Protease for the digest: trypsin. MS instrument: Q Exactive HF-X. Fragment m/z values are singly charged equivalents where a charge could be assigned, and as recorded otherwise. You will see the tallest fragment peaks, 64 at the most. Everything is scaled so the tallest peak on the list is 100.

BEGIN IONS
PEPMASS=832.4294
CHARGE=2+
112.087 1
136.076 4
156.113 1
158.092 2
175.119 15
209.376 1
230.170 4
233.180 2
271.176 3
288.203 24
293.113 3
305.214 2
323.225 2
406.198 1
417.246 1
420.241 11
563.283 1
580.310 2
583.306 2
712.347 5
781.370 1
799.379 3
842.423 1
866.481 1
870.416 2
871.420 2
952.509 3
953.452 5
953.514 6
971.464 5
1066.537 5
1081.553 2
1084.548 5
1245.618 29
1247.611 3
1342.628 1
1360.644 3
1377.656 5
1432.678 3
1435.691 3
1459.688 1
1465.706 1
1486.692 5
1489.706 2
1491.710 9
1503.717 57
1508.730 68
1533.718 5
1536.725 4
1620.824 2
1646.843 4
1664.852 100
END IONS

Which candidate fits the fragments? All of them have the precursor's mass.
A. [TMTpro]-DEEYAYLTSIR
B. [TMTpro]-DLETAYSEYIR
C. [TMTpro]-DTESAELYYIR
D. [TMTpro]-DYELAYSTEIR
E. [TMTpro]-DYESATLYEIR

Candidate E: [TMTpro]-DYESATLYEIR.

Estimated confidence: confident, 99%
Fragment annotation: 112.087 = R-NH3 immonium, 136.076 = Y immonium, 158.092 = y(1)-NH3, 175.119 = y(1), 271.176 = y(2)-NH3, 288.203 = y(2), 305.214 = cleaved tag, 406.198 = internal-LYE, 417.246 = y(3), 420.241 = b(1), 563.283 = y(4)-NH3, 580.310 = y(4), 583.306 = b(2), 712.347 = b(3), 781.370 = b(4)-H2O, 799.379 = b(4), 842.423 = a(5), 870.416 = b(5), 952.509 = y(8), 953.452 = b(6)-H2O, 971.464 = b(6), 1066.537 = b(7)-H2O, 1081.553 = y(9), 1084.548 = b(7), 1247.611 = b(8)